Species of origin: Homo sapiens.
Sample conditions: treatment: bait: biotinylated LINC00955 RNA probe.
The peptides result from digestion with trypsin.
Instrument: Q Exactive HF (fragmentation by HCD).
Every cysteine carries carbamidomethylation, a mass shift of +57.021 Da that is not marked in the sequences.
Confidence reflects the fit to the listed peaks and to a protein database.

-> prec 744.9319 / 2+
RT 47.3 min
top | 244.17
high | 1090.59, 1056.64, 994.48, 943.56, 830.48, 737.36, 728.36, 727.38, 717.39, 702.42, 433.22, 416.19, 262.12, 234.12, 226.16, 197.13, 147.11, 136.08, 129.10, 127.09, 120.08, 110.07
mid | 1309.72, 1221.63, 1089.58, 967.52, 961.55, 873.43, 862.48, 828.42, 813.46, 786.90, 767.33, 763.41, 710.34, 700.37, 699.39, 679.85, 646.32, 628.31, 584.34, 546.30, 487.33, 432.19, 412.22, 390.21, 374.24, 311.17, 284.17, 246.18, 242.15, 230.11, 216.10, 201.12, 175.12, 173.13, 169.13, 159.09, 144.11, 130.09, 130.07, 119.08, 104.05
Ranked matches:
* NFK[Carbamyl]LLQSQLQVK [90%]
Mods: carbamylation on K3; Backbone bonds with an ion: 9 of 11; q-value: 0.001; From protein: Splicing factor 45 (RBM17, Q96I25); Taxon: Homo sapiens; Residues whose order the peaks leave open: N1-F2, S7-Q8
Fragment assignments: 433.22: b3+, 943.56: y8+, 129.10: y1-H2O+, 147.11: y1+, 416.19: b3-NH3+, 1056.64: y9+, 234.12: a2+, 702.42: y6+, 830.48: y7+, 262.12: b2+, 120.08: Imm-F, 130.09: y1-NH3+, 246.18: y2+, 487.33: y4+, 546.30: b4+, 374.24: y3+